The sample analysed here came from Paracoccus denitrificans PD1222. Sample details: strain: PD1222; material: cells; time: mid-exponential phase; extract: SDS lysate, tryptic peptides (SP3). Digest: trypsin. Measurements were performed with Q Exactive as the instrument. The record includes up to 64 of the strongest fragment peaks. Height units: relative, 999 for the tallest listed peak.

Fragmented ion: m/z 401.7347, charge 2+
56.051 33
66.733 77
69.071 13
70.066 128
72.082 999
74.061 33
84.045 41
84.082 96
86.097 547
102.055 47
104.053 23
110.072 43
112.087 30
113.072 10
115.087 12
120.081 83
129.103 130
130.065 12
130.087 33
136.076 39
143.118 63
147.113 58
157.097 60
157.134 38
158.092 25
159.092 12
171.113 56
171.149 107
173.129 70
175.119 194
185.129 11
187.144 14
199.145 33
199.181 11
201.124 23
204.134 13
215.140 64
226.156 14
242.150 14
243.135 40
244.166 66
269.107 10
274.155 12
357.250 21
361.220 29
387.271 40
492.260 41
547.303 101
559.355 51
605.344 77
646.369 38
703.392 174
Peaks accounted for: 175.119 (y1 +R); 387.271 (y3 +VL); 547.303 (y4 +C[Carbamidomethyl]); 274.155 (y4²⁺); 646.369 (y5 +V); 703.392 (y6 +G); 157.097 (b2 +VG); 158.092 (y1-NH3); 129.103 (a2); 72.082 (Imm-V); 86.097 (Imm-L/I); 112.087 (Imm-R-NH3)
Peptide: VGVC[Carbamidomethyl]VLR
Estimated confidence: 0.99
Calculated mass: 801.4531 Da | Mass error: +2.2 ppm | Intensity explained: 59% | Bond coverage: 5 of 6 | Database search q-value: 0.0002 | From protein: GfdT (Pden_2353, A1B4J9) | Residues: 111-117 | Residues whose order the peaks leave open: V5-L6